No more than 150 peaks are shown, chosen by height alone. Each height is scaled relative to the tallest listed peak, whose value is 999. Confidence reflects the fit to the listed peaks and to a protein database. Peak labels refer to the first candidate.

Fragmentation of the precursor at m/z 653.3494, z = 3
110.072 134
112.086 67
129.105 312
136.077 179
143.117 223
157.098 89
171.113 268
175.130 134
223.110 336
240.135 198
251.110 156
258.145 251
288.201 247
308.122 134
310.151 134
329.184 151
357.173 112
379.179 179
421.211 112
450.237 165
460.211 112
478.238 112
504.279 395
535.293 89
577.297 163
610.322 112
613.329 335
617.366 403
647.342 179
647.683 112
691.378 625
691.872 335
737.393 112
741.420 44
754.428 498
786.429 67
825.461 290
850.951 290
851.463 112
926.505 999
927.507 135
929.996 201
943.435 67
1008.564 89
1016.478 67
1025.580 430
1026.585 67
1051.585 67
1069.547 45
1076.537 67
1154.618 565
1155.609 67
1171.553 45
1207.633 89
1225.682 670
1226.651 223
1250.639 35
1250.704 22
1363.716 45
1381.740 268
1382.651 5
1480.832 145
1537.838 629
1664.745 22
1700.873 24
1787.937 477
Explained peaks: 288.201: y2 +LR; 504.279: y4 +SE; 617.366: y5 +I; 754.428: y6 +H; 825.461: y7 +A; 926.505: y8 +T; 1025.580: y9 +V; 1154.618: y10 +E; 1225.682: y11 +A; 613.329: y11++; 1381.740: y13 +GV; 691.378: y13++; 1480.832: y14 +V; 1537.838: y15 +G; 1700.873: y16 +Y; 850.951: y16++; 1787.937: y17 +S; 929.996: y18++ +A; 171.113: b2 +VA; 258.145: b3 +S; 421.211: b4 +Y; 478.238: b5 +G; 577.297: b6 +V; 737.393: y6-NH3; 1008.564: y9-NH3; 1207.633: y11-H2O; 1363.716: y13-H2O; 240.135: b3-H2O; 460.211: b5-H2O; 786.429: b9-H2O; 143.117: a2; 450.237: a5; 647.342: precursor-H2O+++; 157.098: GV internal; 308.122: SYG internal; 310.151: TAH internal; 110.072: H immonium; 112.086: R-NH3 immonium; 136.077: Y immonium; 927.507: y8 isotope; 1026.585: y9 isotope
Possible sequences:
1) VASYGVGVAEVTAHISELR	high
Molecular formula: C86H140N24O28
Precursor error: -0.3 ppm
Backbone bonds with an ion: 15 of 18
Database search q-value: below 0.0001
Precursor neutral mass: 1957.026 Da

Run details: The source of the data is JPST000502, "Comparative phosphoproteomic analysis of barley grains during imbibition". Sample conditions: organism: Hordeum vulgare; strain: Golden Promise; material: embryo; extract: phosphopeptide enrichment (HAMMOC, titania). Peptides were generated by digestion with trypsin. Acquisition was done on TripleTOF 5600.